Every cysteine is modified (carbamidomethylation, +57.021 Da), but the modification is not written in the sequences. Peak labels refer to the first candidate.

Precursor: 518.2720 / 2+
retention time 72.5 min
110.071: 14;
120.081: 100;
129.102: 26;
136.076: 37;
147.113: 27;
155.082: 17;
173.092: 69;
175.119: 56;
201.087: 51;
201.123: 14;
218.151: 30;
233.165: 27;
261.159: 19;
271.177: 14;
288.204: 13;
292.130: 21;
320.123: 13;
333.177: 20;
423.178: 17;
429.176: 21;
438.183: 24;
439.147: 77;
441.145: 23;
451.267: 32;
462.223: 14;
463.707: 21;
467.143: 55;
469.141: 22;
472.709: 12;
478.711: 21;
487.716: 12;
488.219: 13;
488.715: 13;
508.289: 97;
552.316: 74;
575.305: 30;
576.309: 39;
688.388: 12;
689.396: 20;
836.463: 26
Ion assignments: 120.081: immonium F; 129.102: y1-H2O; 147.113: y1; 173.092: a2; 201.087: b2; 201.123: y2-NH3; 218.151: y2; 333.177: y3; 462.223: y4; 575.305: y5; 688.388: y6
Peptide candidates: {"AEFILEDAK": 0.99}
Modifications: none
Elemental formula: C47H74N10O16
Mass error: +1.0 ppm
Share of listed intensity explained: 32%
Measured neutral mass: 1034.529 Da

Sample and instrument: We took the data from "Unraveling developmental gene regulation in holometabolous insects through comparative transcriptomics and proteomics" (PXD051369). This one is from Bombyx mori. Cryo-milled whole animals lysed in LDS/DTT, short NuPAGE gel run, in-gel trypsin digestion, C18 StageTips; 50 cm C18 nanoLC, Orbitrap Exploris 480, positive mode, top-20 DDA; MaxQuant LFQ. Recorded for this sample: material: whole animal; time: egg, freshly laid (white); stage: egg. Protease used: trypsin. Acquisition: HCD on Orbitrap Exploris 480.